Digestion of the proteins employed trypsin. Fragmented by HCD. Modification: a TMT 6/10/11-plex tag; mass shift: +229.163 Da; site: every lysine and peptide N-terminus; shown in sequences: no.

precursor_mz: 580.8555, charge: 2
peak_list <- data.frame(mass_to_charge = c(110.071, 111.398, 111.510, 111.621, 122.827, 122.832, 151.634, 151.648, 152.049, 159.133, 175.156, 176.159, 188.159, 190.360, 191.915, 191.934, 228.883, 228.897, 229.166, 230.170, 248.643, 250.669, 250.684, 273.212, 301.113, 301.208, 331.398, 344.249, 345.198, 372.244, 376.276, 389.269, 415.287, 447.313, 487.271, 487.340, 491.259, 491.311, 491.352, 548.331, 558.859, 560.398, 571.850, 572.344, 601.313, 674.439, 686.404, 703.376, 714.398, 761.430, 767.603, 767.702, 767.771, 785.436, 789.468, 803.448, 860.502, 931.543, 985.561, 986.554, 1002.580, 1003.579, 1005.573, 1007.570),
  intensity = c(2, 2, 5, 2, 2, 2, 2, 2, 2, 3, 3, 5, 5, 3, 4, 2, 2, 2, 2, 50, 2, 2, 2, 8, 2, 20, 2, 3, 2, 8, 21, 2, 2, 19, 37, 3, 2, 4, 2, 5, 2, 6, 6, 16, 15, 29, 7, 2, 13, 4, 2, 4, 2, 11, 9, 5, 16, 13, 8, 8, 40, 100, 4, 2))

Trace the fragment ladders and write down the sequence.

Precursor (2+) at m/z 580.8555: neutral mass 1159.696 Da.

The y series goes from the C-terminus, and its starting value is water plus a proton (19.018):
y1 376.276: +357.258 = K(+229.16)
y2 447.313: +71.037 = A
y3 560.398: +113.085 = L/I
y4 674.439: +114.041 = N
y5 789.468: +115.029 = D
y6 860.502: +71.034 = A
End of the y ladder to MH+: 300.20 = A with the terminal +229.16

The b ladder begins at 1.007 (a proton) and is read from the N-terminus:
b1 301.208: +300.201 = A with the terminal +229.16
b2 372.244: +71.036 = A
b3 487.271: +115.027 = D
b4 601.313: +114.042 = N
b5 714.398: +113.085 = L/I
b6 785.436: +71.038 = A
Spacing between the final b ion and MH+ minus water: 357.26 = K(+229.16)

So the match is AADNLAK, and its mass works out to 1159.697 Da. These steps cannot tell L from I.

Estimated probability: 0.99
Ion assignments: 230.170 intact tag; 273.212 a1; 301.113 int(ADN); 301.208 b1; 344.249 a2; 372.244 b2; 376.276 y1; 447.313 y2; 487.271 b3; 560.398 y3; 571.850 precursor-H2O++; 572.344 precursor-NH3++; 601.313 b4; 674.439 y4; 686.404 a5; 714.398 b5; 785.436 b6; 789.468 y5; 860.502 y6